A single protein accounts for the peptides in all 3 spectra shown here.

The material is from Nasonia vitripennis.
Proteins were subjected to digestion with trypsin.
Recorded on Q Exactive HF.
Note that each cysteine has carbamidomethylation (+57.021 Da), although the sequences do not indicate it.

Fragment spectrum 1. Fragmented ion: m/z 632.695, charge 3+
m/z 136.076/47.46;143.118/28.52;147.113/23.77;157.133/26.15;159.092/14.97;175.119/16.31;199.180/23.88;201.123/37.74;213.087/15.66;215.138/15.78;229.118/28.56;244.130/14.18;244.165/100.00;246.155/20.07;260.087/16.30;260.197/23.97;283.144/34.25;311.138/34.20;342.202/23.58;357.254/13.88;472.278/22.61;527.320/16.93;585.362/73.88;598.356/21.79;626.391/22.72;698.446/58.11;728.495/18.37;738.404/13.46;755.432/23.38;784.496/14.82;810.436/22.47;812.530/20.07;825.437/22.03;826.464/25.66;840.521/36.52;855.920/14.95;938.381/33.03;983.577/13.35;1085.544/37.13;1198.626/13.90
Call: GLDKIVEASGDLIIDIPK (confidence 0.99)
Ions assigned: {"147.113": "y1", "244.165": "y2", "357.254": "y3", "472.278": "y4", "585.362": "y5", "698.446": "y6", "983.577": "y9", "527.320": "b5", "626.391": "b6", "755.432": "b7", "826.464": "b8", "1085.544": "b11", "1198.626": "b12", "738.404": "b7-NH3", "143.118": "a2", "201.123": "int. LD-CO", "229.118": "int. LD", "244.130": "int. DK", "260.087": "int. SGD", "342.202": "int. IVE"}

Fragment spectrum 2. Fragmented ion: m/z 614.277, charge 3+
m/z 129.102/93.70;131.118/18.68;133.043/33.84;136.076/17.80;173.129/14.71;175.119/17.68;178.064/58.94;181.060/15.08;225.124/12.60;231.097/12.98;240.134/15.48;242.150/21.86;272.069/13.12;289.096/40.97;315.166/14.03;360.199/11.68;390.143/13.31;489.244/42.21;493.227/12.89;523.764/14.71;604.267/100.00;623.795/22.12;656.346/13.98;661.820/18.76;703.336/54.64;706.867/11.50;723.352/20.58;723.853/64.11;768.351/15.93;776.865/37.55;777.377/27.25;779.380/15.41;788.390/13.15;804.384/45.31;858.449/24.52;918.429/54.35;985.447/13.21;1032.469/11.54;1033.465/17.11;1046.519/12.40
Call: CQTEFEKNTVDENAR (confidence 0.99)
Ions assigned: {"175.119": "y1", "360.199": "y3", "489.244": "y4", "604.267": "y5", "703.336": "y6", "804.384": "y7", "918.429": "y8", "1046.519": "y9", "523.764": "y9++", "661.820": "y11++", "776.865": "y13++", "289.096": "b2", "390.143": "b3", "768.351": "y13-NH3++", "272.069": "b2-NH3", "133.043": "a1", "231.097": "int. TE", "315.166": "int. NTV"}

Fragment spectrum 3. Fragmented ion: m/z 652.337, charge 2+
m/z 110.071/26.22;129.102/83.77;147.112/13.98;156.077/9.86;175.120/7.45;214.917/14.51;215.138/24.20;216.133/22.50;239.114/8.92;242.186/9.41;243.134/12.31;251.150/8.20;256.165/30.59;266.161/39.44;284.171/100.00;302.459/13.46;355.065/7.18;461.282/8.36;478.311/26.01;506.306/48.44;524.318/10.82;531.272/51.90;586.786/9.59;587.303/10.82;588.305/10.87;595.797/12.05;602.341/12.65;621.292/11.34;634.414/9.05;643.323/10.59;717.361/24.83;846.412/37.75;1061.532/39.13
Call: IESKEDAMRPK (confidence 0.99)
Ions assigned: {"147.112": "y1", "602.341": "y5", "846.412": "y7", "1061.532": "y9", "531.272": "y9++", "595.797": "y10++", "243.134": "b2", "587.303": "b5", "129.102": "y1-H2O", "586.786": "y10-H2O++", "215.138": "a2", "643.323": "parent-H2O++"}

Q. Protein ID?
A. Eukaryotic translation initiation factor 4 gamma 3-like (A0A7M6UG08).

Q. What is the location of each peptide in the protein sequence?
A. IESKEDAMRPK (44-54), CQTEFEKNTVDENAR (423-437), GLDKIVEASGDLIIDIPK (848-865).

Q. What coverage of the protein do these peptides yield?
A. Out of 1131 residues, 44; that is 4%.